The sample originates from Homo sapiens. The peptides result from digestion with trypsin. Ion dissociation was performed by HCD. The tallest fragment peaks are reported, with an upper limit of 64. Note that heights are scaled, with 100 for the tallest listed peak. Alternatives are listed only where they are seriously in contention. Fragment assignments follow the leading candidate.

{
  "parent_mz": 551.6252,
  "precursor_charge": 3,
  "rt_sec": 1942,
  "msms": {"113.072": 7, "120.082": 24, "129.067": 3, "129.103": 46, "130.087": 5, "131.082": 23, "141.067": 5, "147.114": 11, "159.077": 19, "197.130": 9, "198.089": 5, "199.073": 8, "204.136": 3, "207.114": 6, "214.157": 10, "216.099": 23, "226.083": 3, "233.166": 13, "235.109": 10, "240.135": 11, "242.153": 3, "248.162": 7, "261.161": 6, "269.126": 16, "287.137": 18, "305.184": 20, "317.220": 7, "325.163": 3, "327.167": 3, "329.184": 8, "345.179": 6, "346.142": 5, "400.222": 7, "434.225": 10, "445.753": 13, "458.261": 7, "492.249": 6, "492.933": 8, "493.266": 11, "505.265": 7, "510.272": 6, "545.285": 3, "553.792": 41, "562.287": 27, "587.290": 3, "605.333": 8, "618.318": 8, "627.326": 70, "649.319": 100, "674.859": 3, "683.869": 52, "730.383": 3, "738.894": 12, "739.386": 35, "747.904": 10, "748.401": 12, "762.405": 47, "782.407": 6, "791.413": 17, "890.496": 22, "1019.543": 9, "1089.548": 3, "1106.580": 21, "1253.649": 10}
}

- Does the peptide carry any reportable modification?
  No, nothing to report.

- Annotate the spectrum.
  * 147.114 = y(1) +K
* 248.162 = y(2) +T
* 305.184 = y(3) +G
* 434.225 = y(4) +E
* 505.265 = y(5) +A
* 562.287 = y(6) +G
* 649.319 = y(7) +S
* 325.163 = y(7) 2+
* 762.405 = y(8) +I
* 890.496 = y(9) +K
* 445.753 = y(9) 2+
* 1019.543 = y(10) +E
* 510.272 = y(10) 2+
* 1106.580 = y(11) +S
* 553.792 = y(11) 2+
* 1253.649 = y(12) +F
* 627.326 = y(12) 2+
* 683.869 = y(13) 2+ +L
* 747.904 = y(14) 2+ +Q
* 791.413 = y(15) 2+ +S
* 159.077 = b(2) +AS
* 287.137 = b(3) +Q
* 400.222 = b(4) +L
* 129.103 = y(1)-H2O
* 130.087 = y(1)-NH3
* 1089.548 = y(11)-NH3
* 618.318 = y(12)-H2O 2+
* 674.859 = y(13)-H2O 2+
* 738.894 = y(14)-H2O 2+
* 739.386 = y(14)-NH3 2+
* 782.407 = y(15)-H2O 2+
* 141.067 = b(2)-H2O
* 269.126 = b(3)-H2O
* 131.082 = a(2)
* 129.067 = int(GA)
* 198.089 = int(SQ-H2O)
* 207.114 = int(FS-CO)
* 214.157 = int(QL-CO)
* 216.099 = int(SQ)
* 233.166 = int(LF-CO)
* 235.109 = int(FS)
* 242.153 = int(QL)
* 261.161 = int(LF)
* 327.167 = int(SEK-H2O)
* 329.184 = int(SQL)
* 345.179 = int(SEK)
* 458.261 = int(SEKI)
* 492.249 = int(FSEK)
* 120.082 = imm. F
* 748.401 = y(14) 2+ isotope

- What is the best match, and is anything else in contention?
  ASQLFSEKISGAEGTK - 0.99

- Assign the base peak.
  The peak at m/z 649.319 belongs to y(7), i.e. the last 7 residues (SGAEGTK), charge 1+.